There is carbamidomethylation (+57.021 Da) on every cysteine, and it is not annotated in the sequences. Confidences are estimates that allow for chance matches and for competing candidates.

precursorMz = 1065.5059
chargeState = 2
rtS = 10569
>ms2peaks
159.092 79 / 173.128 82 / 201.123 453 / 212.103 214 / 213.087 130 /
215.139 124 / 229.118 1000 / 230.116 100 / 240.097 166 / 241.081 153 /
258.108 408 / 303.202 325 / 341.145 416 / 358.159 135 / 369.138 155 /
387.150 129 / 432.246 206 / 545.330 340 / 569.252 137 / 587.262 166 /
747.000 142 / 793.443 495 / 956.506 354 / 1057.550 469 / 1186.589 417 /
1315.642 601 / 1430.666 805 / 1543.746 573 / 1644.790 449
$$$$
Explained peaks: y3 +GVK = 303.20 | y4 +E = 432.25 | y5 +L = 545.33 | y7 +TF = 793.44 | y8 +Y = 956.51 | y9 +T = 1057.55 | y10 +E = 1186.59 | y11 +E = 1315.64 | y12 +D = 1430.67 | y13 +L = 1543.75 | y14 +T = 1644.79 | b2 +VE = 229.12 | b3 +E = 358.16 | b5 +QT = 587.26 | b5-H2O = 569.25 | a2 = 201.12 | internal TL = 215.14 | internal EQ-H2O = 240.10 | internal EQ = 258.11 | internal EEQ-H2O = 369.14 | internal EEQ = 387.15
Matches: {"VEEQTLDEETYTFLEGVK": "high"}
Modifications: none | Chemical formula: C94H144N20O36 | Calculated mass: 2129.0052 Da | Precursor mass error: -3.7 ppm | Intensity explained: 86% | Precursor neutral mass: 2128.997 Da | Order not fixed by the main ion series: V1-E2, T12-F13, G16-K18

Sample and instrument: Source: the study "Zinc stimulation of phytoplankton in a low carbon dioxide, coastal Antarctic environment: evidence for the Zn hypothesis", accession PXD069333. Proteins were proteolysed with trypsin. Which instrument? Orbitrap Fusion.